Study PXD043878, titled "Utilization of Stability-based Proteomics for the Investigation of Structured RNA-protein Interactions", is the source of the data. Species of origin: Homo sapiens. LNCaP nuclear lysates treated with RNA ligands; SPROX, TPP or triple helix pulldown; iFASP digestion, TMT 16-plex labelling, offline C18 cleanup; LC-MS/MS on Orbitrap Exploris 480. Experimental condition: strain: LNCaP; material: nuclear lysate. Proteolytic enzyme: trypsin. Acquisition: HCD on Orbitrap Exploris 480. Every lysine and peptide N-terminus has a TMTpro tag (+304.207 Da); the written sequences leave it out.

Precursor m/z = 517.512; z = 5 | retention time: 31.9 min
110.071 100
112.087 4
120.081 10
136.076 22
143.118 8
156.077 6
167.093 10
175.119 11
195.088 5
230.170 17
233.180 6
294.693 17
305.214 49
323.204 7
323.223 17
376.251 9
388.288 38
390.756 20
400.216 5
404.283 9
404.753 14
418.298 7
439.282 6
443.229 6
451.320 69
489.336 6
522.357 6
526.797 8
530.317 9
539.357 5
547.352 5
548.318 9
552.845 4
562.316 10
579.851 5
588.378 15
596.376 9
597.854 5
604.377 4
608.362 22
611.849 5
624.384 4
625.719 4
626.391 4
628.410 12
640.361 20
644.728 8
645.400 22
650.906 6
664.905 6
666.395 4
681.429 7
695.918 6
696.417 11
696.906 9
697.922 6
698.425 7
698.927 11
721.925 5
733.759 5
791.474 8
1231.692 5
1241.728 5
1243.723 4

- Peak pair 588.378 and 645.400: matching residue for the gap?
  That is a gap of 57.022, so it matches glycine (G) (residue mass 57.021).

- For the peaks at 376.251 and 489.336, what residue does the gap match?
  Gap 113.085: leucine or isoleucine (L/I), residue mass 113.084.

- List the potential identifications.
  * ALRYPM[Oxidation]AVGLNKGHK (confidence 0.99)

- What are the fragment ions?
  immonium H 110.071 | y1 451.320 | tag ion 305.214 | y3 645.400 | immonium Y 136.076 | b9^2 640.361 | y2^2 294.693 | b3^2 323.223 | y2 588.378 | b4^2 404.753 | b3-NH3 628.410 | GH-CO internal 167.093 | b7^2 562.316 | b1 376.251 | b10^2 696.906 | y5^2 596.376 | b4-NH3 791.474 | b6^2 526.797 | y7^2 681.429 | y3^2 323.204 | b2 489.336 | y4^2 539.357 | GH internal 195.088 | b8^2 611.849 | NK internal 547.352 | immonium R-NH3 112.087 | NKG internal 604.377